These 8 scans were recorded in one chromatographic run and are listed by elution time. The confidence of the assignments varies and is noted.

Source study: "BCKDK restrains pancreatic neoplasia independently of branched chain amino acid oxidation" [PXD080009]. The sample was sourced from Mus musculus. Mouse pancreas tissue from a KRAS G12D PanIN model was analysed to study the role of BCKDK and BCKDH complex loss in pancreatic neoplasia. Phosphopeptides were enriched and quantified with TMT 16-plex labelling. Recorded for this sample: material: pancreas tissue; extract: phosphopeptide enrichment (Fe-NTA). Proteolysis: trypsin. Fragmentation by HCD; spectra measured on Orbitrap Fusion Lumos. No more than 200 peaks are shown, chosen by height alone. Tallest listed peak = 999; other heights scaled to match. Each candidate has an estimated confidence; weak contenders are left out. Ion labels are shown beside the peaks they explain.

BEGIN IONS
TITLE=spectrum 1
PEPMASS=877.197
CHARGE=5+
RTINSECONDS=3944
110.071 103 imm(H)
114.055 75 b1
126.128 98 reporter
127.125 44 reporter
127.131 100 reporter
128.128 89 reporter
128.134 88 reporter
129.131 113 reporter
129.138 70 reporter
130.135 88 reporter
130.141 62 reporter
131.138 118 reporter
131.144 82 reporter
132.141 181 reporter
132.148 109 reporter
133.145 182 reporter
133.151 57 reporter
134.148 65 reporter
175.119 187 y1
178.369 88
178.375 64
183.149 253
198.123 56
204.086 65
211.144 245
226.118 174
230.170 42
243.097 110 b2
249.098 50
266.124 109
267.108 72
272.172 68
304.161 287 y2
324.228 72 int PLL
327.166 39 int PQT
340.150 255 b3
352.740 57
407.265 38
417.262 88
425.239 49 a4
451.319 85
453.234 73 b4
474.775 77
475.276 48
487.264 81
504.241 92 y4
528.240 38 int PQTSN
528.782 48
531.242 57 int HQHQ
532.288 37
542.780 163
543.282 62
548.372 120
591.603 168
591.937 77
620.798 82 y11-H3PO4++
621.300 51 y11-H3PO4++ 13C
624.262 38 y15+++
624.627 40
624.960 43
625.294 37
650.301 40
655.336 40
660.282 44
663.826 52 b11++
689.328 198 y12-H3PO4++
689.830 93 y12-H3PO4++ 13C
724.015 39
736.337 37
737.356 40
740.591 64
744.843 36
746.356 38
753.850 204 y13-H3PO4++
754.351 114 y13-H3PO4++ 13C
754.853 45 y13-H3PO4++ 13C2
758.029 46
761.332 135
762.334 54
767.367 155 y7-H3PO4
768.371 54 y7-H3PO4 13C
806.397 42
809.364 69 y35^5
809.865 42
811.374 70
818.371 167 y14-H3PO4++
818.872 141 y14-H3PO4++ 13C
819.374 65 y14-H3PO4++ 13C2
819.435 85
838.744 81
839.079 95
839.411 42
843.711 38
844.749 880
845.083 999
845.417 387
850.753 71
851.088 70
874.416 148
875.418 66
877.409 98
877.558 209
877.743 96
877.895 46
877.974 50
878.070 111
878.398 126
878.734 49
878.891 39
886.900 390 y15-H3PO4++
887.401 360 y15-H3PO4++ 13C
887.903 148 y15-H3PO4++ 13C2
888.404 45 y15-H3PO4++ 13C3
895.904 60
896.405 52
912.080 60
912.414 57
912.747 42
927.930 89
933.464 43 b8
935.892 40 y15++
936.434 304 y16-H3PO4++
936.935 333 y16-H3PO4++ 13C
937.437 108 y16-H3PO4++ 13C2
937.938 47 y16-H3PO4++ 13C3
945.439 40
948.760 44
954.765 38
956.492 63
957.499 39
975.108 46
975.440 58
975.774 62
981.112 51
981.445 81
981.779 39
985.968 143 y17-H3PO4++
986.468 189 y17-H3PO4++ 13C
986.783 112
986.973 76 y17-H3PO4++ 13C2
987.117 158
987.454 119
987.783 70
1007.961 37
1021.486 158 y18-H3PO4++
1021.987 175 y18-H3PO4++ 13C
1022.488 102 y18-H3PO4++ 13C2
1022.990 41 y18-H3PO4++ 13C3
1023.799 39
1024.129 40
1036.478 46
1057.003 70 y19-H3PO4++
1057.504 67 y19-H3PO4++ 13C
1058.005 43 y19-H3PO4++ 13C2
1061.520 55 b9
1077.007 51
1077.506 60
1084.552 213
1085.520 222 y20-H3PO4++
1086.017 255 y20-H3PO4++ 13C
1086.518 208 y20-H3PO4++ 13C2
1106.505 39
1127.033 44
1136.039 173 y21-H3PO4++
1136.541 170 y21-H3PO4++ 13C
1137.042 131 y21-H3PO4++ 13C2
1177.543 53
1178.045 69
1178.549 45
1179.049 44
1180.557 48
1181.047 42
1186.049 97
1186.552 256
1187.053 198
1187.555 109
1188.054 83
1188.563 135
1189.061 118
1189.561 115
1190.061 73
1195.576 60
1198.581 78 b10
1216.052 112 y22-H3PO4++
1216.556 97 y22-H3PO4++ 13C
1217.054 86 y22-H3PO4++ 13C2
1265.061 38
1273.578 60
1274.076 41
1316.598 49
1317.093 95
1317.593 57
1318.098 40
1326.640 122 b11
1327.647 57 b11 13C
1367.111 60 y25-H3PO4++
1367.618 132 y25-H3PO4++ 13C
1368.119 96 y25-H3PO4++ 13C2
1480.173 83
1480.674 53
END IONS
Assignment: [Acetyl]-AEPLLTEHQHQPQTSNC[Carbamidomethyl]TGAAVVHEEHTSERPPS[Phospho]AEER
Confidence: 80%
Other candidates: [Acetyl]-AEPLLTEHQHQPQTSNC[Carbamidomethyl]TGAAVVHEEHTS[Phospho]ERPPSAEER - 10%; [Acetyl]-AEPLLTEHQHQPQTSNC[Carbamidomethyl]TGAAVVHEEHT[Phospho]SERPPSAEER - 5%
The site of the modification is ambiguous.

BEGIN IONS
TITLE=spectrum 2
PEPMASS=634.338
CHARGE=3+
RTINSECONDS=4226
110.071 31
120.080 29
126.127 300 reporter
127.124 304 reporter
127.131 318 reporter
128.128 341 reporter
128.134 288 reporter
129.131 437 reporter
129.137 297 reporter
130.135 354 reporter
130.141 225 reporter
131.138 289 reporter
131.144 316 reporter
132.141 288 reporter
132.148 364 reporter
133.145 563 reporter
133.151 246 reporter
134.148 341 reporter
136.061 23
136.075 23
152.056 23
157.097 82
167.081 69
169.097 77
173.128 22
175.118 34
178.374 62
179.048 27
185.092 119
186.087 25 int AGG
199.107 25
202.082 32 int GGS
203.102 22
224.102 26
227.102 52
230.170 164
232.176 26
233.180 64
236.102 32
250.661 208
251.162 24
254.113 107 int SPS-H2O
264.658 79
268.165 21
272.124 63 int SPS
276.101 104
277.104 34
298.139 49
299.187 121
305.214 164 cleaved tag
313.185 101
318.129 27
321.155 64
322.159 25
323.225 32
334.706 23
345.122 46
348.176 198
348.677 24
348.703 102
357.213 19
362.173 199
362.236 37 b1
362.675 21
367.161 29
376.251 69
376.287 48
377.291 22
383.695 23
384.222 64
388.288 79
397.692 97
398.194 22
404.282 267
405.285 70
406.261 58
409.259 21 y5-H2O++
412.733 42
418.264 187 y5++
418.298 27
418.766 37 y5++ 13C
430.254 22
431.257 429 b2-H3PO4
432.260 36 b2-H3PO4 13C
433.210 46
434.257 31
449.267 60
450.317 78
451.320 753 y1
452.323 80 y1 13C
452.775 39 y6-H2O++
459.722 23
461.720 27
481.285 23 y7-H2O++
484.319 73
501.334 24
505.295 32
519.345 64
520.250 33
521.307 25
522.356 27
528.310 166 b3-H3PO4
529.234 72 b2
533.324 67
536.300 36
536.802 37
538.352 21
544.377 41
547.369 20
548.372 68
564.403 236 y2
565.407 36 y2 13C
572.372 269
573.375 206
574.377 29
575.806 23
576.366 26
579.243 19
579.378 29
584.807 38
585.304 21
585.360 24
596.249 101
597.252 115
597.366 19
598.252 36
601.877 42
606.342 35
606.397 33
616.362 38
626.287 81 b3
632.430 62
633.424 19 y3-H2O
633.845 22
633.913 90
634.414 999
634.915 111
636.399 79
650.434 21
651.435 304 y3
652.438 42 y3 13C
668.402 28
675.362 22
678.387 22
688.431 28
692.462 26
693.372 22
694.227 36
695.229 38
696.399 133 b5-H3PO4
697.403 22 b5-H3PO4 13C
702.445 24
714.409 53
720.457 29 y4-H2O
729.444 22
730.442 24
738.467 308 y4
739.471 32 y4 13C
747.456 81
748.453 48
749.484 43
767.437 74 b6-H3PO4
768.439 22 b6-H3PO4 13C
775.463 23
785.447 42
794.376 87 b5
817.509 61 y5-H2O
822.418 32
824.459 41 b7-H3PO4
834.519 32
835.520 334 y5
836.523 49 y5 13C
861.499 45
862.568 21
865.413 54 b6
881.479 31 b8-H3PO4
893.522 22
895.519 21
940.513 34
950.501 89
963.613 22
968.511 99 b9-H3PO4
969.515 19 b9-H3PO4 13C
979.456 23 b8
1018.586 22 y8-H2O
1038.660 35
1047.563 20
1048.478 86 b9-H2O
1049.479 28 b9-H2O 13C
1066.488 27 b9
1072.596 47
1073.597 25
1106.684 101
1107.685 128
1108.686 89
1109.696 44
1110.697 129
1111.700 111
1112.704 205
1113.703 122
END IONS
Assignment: [TMTpro]-GS[Phospho]PPAAGGSPSSLK[TMTpro]
Confidence: 99%
Calculated mass: 1899.9952 Da
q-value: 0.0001
Stretches of unproven order: P4-A5

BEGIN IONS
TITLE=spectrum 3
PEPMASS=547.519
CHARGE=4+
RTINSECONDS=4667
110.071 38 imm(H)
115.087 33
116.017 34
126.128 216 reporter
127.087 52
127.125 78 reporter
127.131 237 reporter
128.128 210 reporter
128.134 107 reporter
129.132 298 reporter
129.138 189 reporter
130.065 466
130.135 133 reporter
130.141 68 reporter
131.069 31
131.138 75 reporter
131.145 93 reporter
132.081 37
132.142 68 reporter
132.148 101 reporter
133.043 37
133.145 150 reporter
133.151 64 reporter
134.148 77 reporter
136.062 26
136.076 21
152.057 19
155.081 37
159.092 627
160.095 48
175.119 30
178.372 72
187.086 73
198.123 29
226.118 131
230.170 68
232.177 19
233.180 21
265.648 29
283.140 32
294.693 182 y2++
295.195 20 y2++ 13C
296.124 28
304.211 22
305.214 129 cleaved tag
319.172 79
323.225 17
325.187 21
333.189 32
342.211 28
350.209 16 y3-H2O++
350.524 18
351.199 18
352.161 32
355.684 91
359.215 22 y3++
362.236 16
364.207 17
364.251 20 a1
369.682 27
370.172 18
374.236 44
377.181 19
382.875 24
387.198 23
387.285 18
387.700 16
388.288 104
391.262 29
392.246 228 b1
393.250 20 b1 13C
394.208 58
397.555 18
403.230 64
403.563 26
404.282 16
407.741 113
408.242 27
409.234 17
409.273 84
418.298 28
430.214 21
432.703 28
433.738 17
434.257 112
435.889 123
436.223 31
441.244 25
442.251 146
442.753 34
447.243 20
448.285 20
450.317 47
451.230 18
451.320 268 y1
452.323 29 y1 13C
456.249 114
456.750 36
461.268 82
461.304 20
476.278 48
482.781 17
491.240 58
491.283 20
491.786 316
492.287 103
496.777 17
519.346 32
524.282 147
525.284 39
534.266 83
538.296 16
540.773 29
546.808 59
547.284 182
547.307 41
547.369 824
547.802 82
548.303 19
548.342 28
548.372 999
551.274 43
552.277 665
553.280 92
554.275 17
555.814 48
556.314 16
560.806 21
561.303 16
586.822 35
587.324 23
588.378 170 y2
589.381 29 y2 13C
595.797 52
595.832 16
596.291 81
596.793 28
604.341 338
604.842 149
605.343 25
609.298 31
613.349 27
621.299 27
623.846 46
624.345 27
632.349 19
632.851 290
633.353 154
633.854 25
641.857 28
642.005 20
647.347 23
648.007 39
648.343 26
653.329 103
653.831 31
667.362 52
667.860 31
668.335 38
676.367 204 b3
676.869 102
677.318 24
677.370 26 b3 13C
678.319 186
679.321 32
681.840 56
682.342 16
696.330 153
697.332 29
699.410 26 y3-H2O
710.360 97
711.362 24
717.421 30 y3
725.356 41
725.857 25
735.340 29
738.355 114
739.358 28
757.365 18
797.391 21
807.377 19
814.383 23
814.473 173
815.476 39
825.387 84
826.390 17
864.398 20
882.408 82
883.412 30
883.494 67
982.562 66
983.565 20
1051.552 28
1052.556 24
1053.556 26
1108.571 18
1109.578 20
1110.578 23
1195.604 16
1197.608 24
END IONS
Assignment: [TMTpro]-SFHFS[Phospho]S[Phospho]LLSEHK[TMTpro]
Confidence: 60%
Other candidates: [TMTpro]-SFHFS[Phospho]SLLS[Phospho]EHK[TMTpro] - 20%; [TMTpro]-SFHFSS[Phospho]LLS[Phospho]EHK[TMTpro] - 10%
The site of the modification is ambiguous.

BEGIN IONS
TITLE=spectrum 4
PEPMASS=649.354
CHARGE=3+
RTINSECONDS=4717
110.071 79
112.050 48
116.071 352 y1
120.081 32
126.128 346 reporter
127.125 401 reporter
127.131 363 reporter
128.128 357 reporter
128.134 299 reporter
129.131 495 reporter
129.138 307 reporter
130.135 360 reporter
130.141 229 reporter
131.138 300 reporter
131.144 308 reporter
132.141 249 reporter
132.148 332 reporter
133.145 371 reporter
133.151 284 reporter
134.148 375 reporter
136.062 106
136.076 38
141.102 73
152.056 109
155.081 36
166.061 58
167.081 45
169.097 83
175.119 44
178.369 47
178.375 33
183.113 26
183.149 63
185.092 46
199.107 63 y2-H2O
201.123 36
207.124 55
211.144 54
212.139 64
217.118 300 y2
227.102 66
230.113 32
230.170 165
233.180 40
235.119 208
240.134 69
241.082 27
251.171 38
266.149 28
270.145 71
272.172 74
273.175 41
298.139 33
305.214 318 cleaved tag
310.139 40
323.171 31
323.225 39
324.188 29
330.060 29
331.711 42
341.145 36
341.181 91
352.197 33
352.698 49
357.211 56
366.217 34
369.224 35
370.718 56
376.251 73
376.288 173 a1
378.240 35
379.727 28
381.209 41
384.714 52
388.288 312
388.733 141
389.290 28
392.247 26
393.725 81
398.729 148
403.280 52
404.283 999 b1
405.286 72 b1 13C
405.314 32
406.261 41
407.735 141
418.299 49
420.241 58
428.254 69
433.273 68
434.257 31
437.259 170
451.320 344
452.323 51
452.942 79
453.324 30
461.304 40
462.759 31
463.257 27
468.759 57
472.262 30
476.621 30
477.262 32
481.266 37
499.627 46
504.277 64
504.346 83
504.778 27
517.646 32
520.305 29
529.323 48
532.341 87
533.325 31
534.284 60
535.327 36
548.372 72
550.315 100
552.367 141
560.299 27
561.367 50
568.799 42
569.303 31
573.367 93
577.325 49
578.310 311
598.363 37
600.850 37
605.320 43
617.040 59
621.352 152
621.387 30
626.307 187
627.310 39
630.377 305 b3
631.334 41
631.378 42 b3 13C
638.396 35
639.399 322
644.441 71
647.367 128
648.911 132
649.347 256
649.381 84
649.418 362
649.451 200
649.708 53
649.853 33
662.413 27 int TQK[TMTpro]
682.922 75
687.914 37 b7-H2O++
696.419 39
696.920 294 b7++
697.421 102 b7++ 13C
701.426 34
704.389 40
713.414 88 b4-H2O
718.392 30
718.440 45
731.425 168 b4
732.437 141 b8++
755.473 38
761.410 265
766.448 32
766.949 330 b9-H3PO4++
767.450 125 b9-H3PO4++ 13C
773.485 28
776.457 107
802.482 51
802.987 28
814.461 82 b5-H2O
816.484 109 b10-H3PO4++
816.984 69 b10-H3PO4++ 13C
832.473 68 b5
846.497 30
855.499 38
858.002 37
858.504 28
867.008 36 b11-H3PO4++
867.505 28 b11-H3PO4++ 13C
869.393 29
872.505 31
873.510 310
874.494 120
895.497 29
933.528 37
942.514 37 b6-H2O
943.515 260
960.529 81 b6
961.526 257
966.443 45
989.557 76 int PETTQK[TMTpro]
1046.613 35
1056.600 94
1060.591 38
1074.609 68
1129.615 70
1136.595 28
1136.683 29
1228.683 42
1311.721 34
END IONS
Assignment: [TMTpro]-VPETTQK[TMTpro]AS[Phospho]VTP
Confidence: 99%
Calculated mass: 1945.0419 Da
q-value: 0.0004
Stretches of unproven order: P2-E3, S9-V10

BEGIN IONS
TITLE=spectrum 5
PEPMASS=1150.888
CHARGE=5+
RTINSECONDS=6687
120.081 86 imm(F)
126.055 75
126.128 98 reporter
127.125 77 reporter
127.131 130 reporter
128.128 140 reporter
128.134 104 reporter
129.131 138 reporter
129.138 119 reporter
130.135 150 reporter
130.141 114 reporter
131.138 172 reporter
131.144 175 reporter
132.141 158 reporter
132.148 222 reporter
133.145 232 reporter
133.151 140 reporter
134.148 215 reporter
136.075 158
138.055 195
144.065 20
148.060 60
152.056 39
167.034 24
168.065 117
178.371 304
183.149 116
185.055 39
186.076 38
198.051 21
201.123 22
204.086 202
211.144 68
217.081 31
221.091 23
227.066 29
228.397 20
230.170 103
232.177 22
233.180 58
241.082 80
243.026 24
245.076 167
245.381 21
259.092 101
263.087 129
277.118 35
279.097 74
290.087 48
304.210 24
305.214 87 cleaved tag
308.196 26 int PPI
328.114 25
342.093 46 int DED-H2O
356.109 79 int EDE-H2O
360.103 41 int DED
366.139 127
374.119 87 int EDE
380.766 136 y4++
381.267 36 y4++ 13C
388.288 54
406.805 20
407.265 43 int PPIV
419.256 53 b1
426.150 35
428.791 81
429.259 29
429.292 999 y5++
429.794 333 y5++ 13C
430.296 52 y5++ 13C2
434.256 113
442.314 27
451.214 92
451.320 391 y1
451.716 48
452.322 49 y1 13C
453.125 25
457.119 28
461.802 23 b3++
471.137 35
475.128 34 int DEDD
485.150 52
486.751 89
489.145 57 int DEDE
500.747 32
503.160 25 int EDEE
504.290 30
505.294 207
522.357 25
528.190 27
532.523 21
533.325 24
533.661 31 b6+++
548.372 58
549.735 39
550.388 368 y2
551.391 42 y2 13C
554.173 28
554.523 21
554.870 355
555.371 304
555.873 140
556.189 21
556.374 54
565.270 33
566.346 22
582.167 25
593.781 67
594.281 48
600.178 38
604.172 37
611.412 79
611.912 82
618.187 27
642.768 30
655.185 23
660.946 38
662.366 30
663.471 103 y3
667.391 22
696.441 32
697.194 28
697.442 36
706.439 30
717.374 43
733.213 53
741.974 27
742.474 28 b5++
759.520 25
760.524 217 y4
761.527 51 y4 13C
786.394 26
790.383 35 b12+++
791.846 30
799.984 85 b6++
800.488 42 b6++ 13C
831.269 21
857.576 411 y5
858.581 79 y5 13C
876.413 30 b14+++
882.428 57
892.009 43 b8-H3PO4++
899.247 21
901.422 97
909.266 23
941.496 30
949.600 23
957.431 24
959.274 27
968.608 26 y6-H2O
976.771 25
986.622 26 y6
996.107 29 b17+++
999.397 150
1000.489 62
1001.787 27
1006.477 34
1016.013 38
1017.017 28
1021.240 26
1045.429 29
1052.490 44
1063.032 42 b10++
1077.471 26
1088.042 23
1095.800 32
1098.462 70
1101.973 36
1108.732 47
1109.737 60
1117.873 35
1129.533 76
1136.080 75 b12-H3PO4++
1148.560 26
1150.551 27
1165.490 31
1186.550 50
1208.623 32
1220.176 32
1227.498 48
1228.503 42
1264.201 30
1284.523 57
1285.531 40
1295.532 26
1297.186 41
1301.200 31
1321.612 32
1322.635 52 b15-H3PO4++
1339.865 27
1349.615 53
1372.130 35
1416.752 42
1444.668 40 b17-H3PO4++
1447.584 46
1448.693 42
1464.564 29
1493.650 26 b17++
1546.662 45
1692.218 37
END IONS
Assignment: [TMTpro]-NAK[TMTpro]K[TMTpro]EDS[Phospho]DEDEDEEDEDDS[Phospho]DEDEDDEEEDEFEPPIVK[TMTpro]
Confidence: 90%
Calculated mass: 5749.4042 Da
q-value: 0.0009
Stretches of unproven order: A2-K3, K4-E5, S7-D10, E11-D12, D15-D17, D18-F31

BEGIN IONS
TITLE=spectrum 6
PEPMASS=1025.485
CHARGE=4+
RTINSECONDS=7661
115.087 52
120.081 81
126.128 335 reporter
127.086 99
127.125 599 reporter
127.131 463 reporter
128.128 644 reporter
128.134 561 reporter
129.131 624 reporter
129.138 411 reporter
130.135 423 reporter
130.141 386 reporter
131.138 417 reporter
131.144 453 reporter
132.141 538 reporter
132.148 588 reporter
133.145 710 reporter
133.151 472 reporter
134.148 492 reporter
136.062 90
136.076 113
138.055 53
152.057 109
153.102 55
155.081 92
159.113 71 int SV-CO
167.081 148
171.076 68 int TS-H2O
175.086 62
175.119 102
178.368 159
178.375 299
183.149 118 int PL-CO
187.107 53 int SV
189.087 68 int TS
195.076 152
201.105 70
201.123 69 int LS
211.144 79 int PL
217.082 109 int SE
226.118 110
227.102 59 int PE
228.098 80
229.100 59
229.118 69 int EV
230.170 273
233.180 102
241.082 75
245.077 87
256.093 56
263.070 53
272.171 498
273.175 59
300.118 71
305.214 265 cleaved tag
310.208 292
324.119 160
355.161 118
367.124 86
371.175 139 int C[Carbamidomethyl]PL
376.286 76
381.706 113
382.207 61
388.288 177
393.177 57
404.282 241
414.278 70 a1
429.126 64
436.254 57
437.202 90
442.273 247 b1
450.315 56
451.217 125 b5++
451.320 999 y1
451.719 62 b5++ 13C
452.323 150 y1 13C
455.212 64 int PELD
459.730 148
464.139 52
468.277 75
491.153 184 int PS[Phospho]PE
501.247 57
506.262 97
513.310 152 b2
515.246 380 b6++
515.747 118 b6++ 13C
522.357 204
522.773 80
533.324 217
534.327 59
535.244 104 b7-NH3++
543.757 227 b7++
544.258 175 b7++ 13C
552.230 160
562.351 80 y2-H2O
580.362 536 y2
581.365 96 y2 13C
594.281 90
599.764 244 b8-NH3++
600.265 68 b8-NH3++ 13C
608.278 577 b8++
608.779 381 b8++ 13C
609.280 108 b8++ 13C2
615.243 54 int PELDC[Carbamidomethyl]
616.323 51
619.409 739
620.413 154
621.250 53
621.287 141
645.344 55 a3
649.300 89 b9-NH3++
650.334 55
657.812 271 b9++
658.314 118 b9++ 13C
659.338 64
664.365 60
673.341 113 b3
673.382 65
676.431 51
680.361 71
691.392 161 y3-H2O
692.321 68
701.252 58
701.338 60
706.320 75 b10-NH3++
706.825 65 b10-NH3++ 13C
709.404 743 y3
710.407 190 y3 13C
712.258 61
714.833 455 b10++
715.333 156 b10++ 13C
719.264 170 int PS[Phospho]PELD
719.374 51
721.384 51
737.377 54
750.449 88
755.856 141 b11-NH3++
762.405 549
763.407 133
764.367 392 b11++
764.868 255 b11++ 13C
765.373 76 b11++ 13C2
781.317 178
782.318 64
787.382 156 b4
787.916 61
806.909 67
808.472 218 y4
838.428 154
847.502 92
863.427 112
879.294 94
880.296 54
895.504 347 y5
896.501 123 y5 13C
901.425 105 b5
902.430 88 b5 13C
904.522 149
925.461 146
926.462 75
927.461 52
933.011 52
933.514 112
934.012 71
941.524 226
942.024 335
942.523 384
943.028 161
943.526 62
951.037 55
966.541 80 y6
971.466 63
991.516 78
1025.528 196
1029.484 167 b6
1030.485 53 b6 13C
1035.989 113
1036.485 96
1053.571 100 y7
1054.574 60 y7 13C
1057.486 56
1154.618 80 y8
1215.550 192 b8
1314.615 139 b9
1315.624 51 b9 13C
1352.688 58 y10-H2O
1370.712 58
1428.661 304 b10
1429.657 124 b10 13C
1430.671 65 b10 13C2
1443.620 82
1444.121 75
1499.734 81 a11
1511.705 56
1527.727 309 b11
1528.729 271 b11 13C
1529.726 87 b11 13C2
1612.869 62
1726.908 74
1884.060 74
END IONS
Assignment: [TMTpro]-HAC[Carbamidomethyl]NNQGEVNVPS[Phospho]PELDC[Carbamidomethyl]PLLSETSASVEEK[TMTpro]
Confidence: 85%
Other candidates: [TMTpro]-HAC[Carbamidomethyl]NNQGEVNVPSPELDC[Carbamidomethyl]PLLS[Phospho]ETSASVEEK[TMTpro] - 15%
The site of the modification is ambiguous.
Calculated mass: 4097.9208 Da
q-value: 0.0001
Stretches of unproven order: P12-E23

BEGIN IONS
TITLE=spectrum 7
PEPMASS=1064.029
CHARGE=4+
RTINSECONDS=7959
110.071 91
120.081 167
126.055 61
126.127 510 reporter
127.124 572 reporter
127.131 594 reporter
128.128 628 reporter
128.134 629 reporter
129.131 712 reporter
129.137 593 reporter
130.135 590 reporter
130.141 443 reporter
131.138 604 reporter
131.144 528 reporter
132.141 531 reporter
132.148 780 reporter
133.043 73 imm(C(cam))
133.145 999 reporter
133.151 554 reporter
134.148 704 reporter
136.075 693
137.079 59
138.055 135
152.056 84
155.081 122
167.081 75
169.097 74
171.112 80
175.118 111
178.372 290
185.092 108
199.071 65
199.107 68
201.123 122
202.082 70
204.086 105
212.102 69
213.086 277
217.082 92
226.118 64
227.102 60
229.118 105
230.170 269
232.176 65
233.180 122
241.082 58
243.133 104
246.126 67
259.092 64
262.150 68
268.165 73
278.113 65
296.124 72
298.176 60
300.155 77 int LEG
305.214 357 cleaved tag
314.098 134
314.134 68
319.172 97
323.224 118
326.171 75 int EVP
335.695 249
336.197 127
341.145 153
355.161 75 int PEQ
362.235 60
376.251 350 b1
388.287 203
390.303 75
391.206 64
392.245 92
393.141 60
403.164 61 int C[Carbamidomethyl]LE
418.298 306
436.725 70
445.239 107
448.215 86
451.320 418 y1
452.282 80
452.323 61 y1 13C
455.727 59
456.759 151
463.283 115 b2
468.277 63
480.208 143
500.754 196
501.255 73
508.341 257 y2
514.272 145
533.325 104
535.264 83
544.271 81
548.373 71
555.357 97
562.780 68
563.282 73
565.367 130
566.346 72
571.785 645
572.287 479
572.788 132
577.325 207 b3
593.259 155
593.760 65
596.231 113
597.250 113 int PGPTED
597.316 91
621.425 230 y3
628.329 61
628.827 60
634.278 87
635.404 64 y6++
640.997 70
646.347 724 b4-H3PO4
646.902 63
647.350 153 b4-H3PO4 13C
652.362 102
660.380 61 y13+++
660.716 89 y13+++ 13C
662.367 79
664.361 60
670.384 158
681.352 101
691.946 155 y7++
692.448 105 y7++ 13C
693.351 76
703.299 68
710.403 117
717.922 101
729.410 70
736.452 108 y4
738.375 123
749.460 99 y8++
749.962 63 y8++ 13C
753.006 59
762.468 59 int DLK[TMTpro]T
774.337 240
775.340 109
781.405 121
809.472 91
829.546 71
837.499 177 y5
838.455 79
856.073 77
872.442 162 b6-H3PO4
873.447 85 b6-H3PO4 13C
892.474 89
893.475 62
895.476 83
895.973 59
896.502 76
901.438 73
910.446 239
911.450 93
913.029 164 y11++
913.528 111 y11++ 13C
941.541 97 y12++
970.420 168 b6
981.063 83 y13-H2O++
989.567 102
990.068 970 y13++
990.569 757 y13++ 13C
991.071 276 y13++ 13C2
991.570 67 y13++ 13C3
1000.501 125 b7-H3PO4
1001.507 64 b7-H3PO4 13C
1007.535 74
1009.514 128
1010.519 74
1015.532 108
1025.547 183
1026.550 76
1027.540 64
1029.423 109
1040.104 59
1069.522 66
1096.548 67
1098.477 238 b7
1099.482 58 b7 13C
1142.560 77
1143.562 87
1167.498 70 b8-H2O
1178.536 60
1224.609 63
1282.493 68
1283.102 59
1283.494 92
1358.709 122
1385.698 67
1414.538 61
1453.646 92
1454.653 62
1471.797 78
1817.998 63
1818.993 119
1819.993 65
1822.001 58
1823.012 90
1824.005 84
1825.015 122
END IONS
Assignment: [TMTpro]-ASNS[Phospho]PEQSSC[Carbamidomethyl]LEGLDSEVPGPTEDLK[TMTpro]TDLGK[TMTpro]
Confidence: 99%
Calculated mass: 4252.0916 Da
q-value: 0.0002
Stretches of unproven order: S4-E6, S8-V18, P21-E23

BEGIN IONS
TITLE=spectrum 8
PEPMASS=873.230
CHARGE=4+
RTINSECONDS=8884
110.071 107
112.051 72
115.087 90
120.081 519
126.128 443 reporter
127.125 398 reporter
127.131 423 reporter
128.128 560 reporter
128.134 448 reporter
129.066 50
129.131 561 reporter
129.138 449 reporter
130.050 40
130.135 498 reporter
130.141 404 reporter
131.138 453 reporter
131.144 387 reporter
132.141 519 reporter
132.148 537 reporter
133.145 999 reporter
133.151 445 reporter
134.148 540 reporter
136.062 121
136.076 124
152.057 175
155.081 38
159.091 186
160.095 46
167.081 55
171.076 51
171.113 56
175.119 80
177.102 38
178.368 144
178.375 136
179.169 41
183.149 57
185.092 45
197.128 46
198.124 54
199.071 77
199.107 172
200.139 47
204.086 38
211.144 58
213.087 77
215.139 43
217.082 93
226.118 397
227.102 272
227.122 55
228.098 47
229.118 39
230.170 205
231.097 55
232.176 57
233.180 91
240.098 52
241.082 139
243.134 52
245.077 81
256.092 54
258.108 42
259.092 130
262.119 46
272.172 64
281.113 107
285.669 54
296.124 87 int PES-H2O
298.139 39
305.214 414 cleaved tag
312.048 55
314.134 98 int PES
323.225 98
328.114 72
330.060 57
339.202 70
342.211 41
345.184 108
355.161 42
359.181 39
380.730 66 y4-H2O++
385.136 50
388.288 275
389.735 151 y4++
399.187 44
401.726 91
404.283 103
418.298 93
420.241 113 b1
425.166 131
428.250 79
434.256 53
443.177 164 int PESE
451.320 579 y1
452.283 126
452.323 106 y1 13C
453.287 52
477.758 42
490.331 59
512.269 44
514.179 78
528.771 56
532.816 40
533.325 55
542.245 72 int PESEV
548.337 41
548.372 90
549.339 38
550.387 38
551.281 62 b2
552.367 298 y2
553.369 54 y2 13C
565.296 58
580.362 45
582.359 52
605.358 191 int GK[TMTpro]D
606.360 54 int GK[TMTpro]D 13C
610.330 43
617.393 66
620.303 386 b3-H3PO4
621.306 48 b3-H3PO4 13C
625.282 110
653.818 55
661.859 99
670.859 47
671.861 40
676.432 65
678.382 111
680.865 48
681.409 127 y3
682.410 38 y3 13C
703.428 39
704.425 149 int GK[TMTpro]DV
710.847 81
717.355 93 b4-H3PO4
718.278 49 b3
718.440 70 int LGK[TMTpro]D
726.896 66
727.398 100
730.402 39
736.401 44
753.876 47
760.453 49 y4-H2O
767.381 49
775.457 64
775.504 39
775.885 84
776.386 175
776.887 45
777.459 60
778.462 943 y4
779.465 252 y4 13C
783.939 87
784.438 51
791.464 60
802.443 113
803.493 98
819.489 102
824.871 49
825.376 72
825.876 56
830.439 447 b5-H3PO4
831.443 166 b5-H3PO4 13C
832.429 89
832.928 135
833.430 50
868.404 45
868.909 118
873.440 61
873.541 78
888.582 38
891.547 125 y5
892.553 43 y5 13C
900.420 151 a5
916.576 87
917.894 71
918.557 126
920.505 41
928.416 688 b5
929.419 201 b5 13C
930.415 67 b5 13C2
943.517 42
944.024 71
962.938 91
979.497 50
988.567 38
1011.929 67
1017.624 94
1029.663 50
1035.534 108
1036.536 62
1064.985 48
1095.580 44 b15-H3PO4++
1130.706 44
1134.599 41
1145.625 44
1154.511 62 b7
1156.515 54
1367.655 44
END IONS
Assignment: [TMTpro]-DMS[Phospho]PLPESEVTLGK[TMTpro]DVVILPETK[TMTpro]
Confidence: 99%
Calculated mass: 3488.8911 Da
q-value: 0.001
Stretches of unproven order: P4-L5, P6-E7, S8-I18